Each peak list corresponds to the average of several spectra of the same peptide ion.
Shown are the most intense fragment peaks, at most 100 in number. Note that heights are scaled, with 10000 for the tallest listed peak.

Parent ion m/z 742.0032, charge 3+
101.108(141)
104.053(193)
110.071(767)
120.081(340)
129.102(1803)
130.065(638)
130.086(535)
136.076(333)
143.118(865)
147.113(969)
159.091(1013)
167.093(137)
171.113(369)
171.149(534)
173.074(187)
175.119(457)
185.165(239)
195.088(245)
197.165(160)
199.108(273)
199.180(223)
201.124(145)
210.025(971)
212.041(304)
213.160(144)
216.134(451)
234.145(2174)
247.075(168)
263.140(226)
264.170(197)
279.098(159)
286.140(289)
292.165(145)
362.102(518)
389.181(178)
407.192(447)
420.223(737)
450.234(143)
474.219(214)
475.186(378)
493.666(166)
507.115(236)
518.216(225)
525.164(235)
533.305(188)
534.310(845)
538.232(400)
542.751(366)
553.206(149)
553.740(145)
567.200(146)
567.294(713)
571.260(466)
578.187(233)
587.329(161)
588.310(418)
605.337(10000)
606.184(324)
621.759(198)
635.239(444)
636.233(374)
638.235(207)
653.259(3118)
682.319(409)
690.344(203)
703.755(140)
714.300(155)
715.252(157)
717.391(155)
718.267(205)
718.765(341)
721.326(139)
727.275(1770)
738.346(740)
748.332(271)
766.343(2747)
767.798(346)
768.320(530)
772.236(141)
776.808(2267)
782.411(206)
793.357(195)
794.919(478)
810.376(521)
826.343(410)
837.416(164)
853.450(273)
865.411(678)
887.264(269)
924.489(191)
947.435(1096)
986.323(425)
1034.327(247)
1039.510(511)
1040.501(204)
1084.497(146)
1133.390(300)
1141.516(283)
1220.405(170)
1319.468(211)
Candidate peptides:
#1 KYDMDLVVCGH(ox)HQDFWSK (prob. 95%)
Monoisotopic mass: 2222.9877 Da; Share of listed intensity explained: 42%; Cleavages seen: 13 of 17; Source protein: Universal stress protein A (uspA, P0AED0); Position in protein: 101-118; Species: Escherichia coli; Residues whose order the peaks leave open: K1-Y2, V8-H11
Fragment assignments: 101.108 [a1], 104.053 [imm M], 110.071 [imm H], 120.081 [imm F], 129.102 [y1-H2O], 130.086 [y1-NH3], 136.076 [imm Y], 147.113 [y1], 159.091 [imm W], 216.134 [y2-H2O], 234.145 [y2], 264.170 [a2], 292.165 [b2], 362.102 [internal DMD], 389.181 [b3-H2O], 407.192 [b3], 420.223 [y3], 474.219 [y7 2+], 475.186 [internal DMDL], 525.164 [internal YDMD], 538.232 [b4], 567.294 [y4], 621.759 [y10-H2O 2+], 636.233 [b5-NH3], 653.259 [b5], 682.319 [y5], 738.346 [a6], 748.332 [b6-H2O], 766.343 [b6], 793.357 [y6-NH3], 810.376 [y6], 837.416 [a7], 865.411 [b7], 947.435 [y7]

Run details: The sample material stems from Escherichia coli. The data were collected using HCD fragmentation.